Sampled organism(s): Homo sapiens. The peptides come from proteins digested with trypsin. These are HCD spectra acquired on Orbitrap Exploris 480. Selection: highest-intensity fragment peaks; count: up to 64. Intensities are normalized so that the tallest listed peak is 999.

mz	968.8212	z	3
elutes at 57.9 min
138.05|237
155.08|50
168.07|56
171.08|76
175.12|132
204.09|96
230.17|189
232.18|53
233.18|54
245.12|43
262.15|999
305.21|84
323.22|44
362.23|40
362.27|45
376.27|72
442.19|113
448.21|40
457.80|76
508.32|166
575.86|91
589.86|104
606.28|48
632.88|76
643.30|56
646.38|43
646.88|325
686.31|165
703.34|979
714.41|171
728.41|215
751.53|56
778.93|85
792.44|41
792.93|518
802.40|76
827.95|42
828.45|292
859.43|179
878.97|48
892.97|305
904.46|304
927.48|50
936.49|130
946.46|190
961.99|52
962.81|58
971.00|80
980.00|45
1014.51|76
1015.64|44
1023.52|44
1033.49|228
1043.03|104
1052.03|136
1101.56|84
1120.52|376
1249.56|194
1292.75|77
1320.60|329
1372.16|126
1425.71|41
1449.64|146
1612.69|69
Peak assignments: none
First choice: no reliable match
Precursor neutral mass: 2903.442 Da